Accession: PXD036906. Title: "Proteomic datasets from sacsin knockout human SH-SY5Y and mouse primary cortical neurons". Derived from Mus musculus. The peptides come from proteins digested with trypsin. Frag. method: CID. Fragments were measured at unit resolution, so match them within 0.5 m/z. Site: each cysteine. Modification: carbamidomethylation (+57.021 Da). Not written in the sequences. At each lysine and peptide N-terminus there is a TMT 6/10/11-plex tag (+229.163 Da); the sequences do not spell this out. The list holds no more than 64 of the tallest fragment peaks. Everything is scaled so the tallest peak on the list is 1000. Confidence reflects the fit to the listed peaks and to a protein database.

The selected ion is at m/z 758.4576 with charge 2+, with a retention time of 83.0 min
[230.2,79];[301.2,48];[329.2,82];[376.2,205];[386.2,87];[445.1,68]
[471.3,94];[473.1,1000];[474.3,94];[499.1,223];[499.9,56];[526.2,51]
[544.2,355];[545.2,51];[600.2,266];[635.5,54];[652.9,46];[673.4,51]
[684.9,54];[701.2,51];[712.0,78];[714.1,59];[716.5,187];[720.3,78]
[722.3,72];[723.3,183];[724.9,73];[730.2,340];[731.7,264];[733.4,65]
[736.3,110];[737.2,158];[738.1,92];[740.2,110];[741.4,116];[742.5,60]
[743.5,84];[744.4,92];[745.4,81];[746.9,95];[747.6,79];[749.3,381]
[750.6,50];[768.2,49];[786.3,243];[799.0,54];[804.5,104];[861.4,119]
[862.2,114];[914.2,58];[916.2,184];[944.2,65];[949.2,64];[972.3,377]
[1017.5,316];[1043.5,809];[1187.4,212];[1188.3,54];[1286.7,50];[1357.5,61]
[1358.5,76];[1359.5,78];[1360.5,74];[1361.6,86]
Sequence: VGITWWAPK [confident, 99%]
PTMs: only the fixed ones; Elemental formula: C69[13C]8H116N14[15N]2O15; Precursor mass error: -0.6 ppm; Bond coverage: 8 of 8; Observed mass: 1514.901 Da; Stretches of unproven order: none
Interpreted peaks:
- a1, 301.2
- b1, 329.2
- y1, 376.2
- b2, 386.2
- a3, 471.3
- y2, 473.1
- y2 13C, 474.3
- b3, 499.1
- y3-18, 526.2
- y3, 544.2
- y3 13C, 545.2
- b4, 600.2
- y4, 730.2
- precursor-18^2, 749.3
- b5, 786.3
- y5, 916.2
- b6, 972.3
- y6, 1017.5
- b7, 1043.5
- y8, 1187.4
- y8 13C, 1188.3